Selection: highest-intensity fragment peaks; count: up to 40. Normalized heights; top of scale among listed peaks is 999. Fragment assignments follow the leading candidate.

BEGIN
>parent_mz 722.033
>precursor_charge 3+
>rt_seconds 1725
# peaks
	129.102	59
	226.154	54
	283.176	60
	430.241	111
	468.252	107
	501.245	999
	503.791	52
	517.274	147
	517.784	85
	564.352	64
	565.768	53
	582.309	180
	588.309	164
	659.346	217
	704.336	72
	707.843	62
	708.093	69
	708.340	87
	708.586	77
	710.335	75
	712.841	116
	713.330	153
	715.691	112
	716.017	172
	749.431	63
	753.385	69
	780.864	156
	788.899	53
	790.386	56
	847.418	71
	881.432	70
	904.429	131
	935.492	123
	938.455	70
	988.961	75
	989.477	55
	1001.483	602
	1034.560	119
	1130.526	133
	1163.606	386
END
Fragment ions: 430.241: y4; 517.274: y5 +S; 588.309: y6 +A; 659.346: y7 +A; 790.386: y8 +M; 847.418: y9 +G; 904.429: y10 +G; 1001.483: y11 +P; 501.245: y11(2+); 1130.526: y12 +E; 565.768: y12(2+); 708.340: y15(2+) +GEV; 283.176: b3 +GPK; 564.352: b6 +PAL; 749.431: b9 +GGA; 935.492: b11 +GE; 468.252: b11(2+); 1034.560: b12 +V; 517.784: b12(2+); 1163.606: b13 +E; 582.309: b13(2+); 788.899: b18(2+); 226.154: internal PK
Possible identities:
1. GPKPALGGAGEVEPGGMAASPTGR (99%)
Mods: none | Elemental formula: C91H150N28O31S | Bond coverage: 13 of 23 | Residues the ladder does not order: G1-K3, P4-L6, G7-A9, G10-E11, P21-R24

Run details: Conditions of this sample: run type: standard. Method used for fragmentation: HCD. These are synthetic peptides, not a digest.